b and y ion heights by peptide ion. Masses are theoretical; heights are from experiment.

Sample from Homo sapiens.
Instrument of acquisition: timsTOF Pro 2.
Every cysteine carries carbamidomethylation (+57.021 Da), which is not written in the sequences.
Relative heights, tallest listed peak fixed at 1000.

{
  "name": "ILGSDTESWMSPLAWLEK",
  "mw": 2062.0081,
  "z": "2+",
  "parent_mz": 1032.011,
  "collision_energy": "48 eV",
  "peaks": [[943.525, 1000, "y8"], [389.239, 774, "y3"], [371.229, 761, "b4"], [486.256, 755, "b5"], [646.356, 606, "y5"], [575.319, 536, "y4"], [1347.677, 529, "y11"], [587.304, 497, "b6"], [856.493, 478, "y7"], [1207.530, 478, "b11"], [1260.645, 478, "y10"], [759.440, 471, "y6"], [716.346, 348, "b7"], [1120.498, 329, "b10"], [803.378, 316, "b8"], [1074.565, 310, "y9"]]
}

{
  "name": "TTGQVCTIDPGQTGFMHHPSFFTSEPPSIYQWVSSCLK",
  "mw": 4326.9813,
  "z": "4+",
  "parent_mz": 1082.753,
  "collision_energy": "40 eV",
  "peaks": [[1382.610, 1000, "b25++"], [487.251, 899, "b5"], [1150.515, 699, "b21++"], [782.895, 607, "y13++"], [1007.498, 598, "y8"], [916.409, 515, "b17++"], [861.413, 454, "b8"], [420.228, 415, "y3"], [734.369, 410, "y12++"], [976.440, 397, "b9"], [647.282, 393, "b6"], [1076.981, 384, "b20++"], [1170.561, 345, "y9"], [507.260, 306, "y4"], [1283.645, 297, "y10"], [693.360, 231, "y6"], [1564.783, 218, "y13"], [585.784, 214, "y9++"], [1383.146, 214, "y23++"], [879.439, 183, "y7"], [594.292, 144, "y5"], [1359.621, 48, "b13"], [748.329, 39, "b7"]]
}

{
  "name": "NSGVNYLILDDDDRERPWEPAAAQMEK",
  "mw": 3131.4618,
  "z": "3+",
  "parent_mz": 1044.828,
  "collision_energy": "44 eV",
  "peaks": [[974.461, 1000, "y9"], [860.395, 566, "b15++"], [748.366, 491, "y7"], [845.419, 474, "y8"], [1144.533, 446, "b19++"], [861.446, 440, "b8"], [535.254, 423, "y4"], [748.362, 383, "b7"], [849.923, 377, "y14++"], [677.329, 251, "y6"]]
}

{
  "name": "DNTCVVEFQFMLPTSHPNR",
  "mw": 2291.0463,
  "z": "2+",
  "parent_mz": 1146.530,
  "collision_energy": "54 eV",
  "peaks": [[523.274, 1000, "y4"], [610.306, 963, "y5"], [808.406, 913, "y7"], [590.224, 825, "b5"], [491.155, 686, "b4"], [711.353, 686, "y6"], [386.215, 555, "y3"], [1052.531, 445, "y9"], [965.403, 438, "b8"], [689.292, 387, "b6"], [921.490, 161, "y8"], [1327.658, 66, "y11"]]
}

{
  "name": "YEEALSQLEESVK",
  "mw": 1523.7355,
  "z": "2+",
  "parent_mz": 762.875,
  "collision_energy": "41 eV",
  "peaks": [[591.298, 1000, "y5"], [462.256, 933, "y4"], [1103.594, 927, "y10"], [606.277, 840, "b5"], [293.113, 693, "b2"], [422.156, 680, "b3"], [493.193, 660, "b4"], [1361.679, 653, "y12"], [919.473, 560, "y8"], [704.383, 533, "y6"], [1032.557, 527, "y9"], [832.441, 433, "y7"], [1232.637, 393, "y11"]]
}

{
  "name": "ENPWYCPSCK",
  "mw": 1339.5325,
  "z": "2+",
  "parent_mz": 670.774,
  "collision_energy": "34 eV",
  "peaks": [[307.143, 1000, "y2"], [814.322, 854, "y6"], [491.228, 799, "y4"], [651.259, 689, "y5"], [1000.402, 488, "y7"], [1097.454, 476, "y8"], [394.175, 250, "y3"]]
}

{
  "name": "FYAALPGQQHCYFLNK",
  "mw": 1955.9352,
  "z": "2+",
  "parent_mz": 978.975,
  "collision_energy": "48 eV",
  "peaks": [[382.176, 1000, "b3"], [566.297, 638, "b5"], [981.461, 358, "y7"], [1391.652, 308, "y11"], [684.372, 296, "y5"], [453.213, 288, "b4"]]
}

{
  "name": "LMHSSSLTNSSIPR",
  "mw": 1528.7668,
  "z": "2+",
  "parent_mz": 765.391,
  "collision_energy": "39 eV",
  "peaks": [[559.320, 1000, "y5"], [272.172, 684, "y2"], [756.371, 615, "b7"], [887.495, 615, "y8"], [382.191, 598, "b3"], [774.410, 569, "y7"], [1061.559, 454, "y10"], [1148.591, 414, "y11"], [974.527, 368, "y9"], [1258.610, 339, "b12"]]
}

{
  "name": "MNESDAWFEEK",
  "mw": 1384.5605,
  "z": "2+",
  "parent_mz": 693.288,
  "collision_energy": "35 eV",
  "peaks": [[462.165, 1000, "b4"], [738.346, 809, "y5"], [405.198, 781, "y3"], [375.133, 758, "b3"], [552.266, 652, "y4"], [246.091, 641, "b2"], [924.410, 551, "y7"], [1254.527, 421, "y10"], [1011.442, 388, "y8"], [1140.484, 360, "y9"], [834.309, 303, "b7"], [809.383, 264, "y6"]]
}

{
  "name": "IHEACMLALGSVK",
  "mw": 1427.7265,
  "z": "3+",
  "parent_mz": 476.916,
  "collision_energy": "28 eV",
  "peaks": [[611.261, 1000, "b5"], [380.193, 734, "b3"], [251.150, 671, "b2"], [503.319, 559, "y5"], [451.230, 532, "b4"], [574.356, 514, "y6"], [390.235, 500, "y4"], [926.422, 419, "b8"], [687.440, 369, "y7"], [742.301, 297, "b6"], [855.385, 257, "b7"], [520.257, 140, "b9++"]]
}

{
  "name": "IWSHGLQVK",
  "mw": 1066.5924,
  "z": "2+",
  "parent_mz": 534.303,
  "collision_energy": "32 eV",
  "peaks": [[768.436, 1000, "y7"], [822.426, 872, "b7"], [581.283, 843, "b5"], [300.171, 793, "b2"], [246.181, 786, "y2"], [487.324, 771, "y4"], [681.404, 607, "y6"], [544.345, 557, "y5"], [374.240, 543, "y3"], [694.367, 493, "b6"], [954.516, 428, "y8"]]
}